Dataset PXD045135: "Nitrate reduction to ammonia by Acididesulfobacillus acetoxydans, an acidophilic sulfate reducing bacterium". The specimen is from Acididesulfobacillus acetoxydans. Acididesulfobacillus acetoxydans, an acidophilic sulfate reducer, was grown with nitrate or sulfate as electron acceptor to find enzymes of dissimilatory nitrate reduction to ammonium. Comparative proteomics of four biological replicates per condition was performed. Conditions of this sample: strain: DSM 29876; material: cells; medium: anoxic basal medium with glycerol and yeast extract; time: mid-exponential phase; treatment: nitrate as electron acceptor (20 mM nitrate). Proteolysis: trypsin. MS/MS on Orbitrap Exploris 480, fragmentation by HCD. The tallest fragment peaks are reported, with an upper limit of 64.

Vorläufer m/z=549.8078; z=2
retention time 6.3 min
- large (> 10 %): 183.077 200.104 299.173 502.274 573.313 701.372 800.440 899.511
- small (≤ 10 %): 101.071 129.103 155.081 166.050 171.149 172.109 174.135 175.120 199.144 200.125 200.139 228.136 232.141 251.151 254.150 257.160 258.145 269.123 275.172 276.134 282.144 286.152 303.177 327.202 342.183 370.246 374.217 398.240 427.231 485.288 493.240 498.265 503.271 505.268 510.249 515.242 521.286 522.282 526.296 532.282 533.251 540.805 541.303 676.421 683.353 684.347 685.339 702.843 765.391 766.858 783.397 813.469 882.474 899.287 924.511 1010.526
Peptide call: AQVVQAQAAGR
P(correct): 99%
Lower-ranked matches: none close
Mods: none; Chemical formula: C45H79N17O15; Monoisotopic mass: 1097.5942 Da; Explained intensity: 82%; Bonds covered: 9 of 10; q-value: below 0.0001; Protein's organism: Acididesulfobacillus acetoxydans; Stretches of unproven order: A1-Q2
Identified fragments:
- y1, 175.120
- y2, 232.141
- y3, 303.177
- y4, 374.217
- y5, 502.274
- y6, 573.313
- y7, 701.372
- y8, 800.440
- y9, 899.511
- b2, 200.104
- b3, 299.173
- b4, 398.240
- b5, 526.296
- y3-NH3, 286.152
- y7-NH3, 684.347
- b2-NH3, 183.077
- b3-NH3, 282.144
- a2, 172.109
- a4, 370.246
- precursor-H2O^2+, 540.805
- int(VV-CO), 171.149
- int(VV), 199.144
- int(QV-CO), 200.139
- int(QV), 228.136
- int(QVV), 327.202
- int(VQAQ), 427.231
- imm Q, 101.071